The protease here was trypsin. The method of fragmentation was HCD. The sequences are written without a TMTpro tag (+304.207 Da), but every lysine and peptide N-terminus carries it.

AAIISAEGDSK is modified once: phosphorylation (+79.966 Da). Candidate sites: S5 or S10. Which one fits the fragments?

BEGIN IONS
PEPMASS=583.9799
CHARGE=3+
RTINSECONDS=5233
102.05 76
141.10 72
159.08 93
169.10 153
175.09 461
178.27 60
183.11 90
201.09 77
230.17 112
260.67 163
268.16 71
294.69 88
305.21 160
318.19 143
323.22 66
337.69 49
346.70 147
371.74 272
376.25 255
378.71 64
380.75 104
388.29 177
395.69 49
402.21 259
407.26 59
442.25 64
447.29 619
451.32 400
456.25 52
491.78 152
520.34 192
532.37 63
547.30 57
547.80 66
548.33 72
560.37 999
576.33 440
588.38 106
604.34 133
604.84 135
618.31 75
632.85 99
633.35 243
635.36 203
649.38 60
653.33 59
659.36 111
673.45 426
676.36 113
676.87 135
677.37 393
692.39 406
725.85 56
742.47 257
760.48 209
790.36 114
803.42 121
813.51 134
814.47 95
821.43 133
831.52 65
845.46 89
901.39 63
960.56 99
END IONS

Putting the modification on S10 matches b5 at 760.48, y4 at 790.36 and b7 at 960.56; putting it on S5 does not. The residue carrying it is S10: AAIISAEGDS[+79.9663]K.

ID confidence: confident, 99%
Peak annotations:
- 102.05: imm E
- 159.08: internal SA
- 201.09: internal AE
- 260.67: y2-H3PO4(2+)
- 305.21: cleaved tag
- 318.19: y3-H3PO4(2+)
- 346.70: y4-H3PO4(2+)
- 376.25: b1
- 395.69: y4(2+)
- 447.29: b2
- 451.32: y1
- 520.34: y2-H3PO4
- 532.37: a3
- 560.37: b3
- 618.31: y2
- 635.36: y3-H3PO4
- 673.45: b4
- 692.39: y4-H3PO4
- 742.47: b5-H2O
- 760.48: b5
- 790.36: y4
- 813.51: b6-H2O
- 821.43: y5-H3PO4
- 831.52: b6
- 901.39: y5-H2O
- 960.56: b7